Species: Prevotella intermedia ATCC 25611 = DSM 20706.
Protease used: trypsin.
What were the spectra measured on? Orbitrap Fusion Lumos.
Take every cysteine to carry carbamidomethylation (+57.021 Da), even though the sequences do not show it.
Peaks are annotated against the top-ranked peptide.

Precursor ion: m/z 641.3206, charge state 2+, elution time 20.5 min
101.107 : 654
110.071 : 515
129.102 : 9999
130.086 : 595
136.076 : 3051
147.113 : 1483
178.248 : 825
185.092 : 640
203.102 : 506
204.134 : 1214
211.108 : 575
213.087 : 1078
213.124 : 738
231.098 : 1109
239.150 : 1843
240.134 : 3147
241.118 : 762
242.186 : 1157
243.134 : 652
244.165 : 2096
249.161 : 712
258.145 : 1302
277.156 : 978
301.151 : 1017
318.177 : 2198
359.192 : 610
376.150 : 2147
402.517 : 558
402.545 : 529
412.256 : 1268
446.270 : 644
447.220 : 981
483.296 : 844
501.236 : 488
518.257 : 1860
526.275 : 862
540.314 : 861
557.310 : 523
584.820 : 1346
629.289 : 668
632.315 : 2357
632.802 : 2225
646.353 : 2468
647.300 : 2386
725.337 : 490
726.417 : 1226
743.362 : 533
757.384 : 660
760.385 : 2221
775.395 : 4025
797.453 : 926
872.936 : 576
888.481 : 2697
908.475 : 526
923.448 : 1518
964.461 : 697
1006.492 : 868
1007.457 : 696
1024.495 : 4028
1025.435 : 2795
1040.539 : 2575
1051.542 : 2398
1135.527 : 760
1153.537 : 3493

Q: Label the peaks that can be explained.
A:
y1 +K: 147.113
y2 +G: 204.134
y3 +N: 318.177
y4 +E: 447.220
y5 +A: 518.257
y6 +E: 647.300
y7 +L: 760.385
y8 +Y: 923.448
y9 +T: 1024.495
y10 +E: 1153.537
b2 +KE: 258.145
b3 +T: 359.192
b8: 964.461
b10 +NG: 1135.527
y1-H2O: 129.102
y1-NH3: 130.086
y3-NH3: 301.151
y6-H2O: 629.289
y7-NH3: 743.362
y9-H2O: 1006.492
b2-H2O: 240.134
b2-NH3: 241.118
a1: 101.107
prec-H2O(2+): 632.315
prec-NH3(2+): 632.802
ET-CO internal: 203.102
ET-H2O internal: 213.087
ET internal: 231.098
LE internal: 243.134
YL-CO internal: 249.161
YL internal: 277.156
imm(Y): 136.076

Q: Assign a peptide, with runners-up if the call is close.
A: KETYLEAENGK (99%)